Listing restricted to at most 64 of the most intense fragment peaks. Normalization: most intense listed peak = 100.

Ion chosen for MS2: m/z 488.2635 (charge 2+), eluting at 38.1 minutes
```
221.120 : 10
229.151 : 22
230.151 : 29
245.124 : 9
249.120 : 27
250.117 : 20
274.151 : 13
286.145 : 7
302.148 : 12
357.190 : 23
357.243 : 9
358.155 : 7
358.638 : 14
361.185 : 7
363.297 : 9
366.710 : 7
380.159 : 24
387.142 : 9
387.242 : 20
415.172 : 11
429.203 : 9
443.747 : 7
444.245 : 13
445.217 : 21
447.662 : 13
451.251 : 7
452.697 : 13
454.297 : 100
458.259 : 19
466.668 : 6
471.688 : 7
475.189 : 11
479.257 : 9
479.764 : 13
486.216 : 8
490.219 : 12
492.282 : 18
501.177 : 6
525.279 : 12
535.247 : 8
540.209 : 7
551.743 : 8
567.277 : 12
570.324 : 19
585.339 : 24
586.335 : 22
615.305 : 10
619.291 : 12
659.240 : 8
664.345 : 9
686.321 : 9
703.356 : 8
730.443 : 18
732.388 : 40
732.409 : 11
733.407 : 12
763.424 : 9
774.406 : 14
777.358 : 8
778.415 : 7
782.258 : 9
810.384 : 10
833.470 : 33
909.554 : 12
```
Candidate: AATFMPKPI
Estimated probability: 99%
Modified residues: none
Molecular formula: C46H74N10O11S
Calculated monoisotopic mass: 974.5259 Da
Explained intensity: 30%
Bonds covered: 6 of 8
Observed mass: 974.512 Da
Termini: one end was not made by the enzyme
Order not shown by the fragments: P8-I9
Marked peaks: y2 = 229.151; y3 = 357.243; y6²⁺ = 366.710; internal-TFM = 380.159; y8-H2O²⁺ = 443.747; y8-NH3²⁺ = 444.245; y4 = 454.297; precursor-H2O²⁺ = 479.257; precursor-NH3²⁺ = 479.764; y5 = 585.339; b6 = 619.291; y6 = 732.409; y7 = 833.470

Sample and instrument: Protein digestion was performed with trypsin.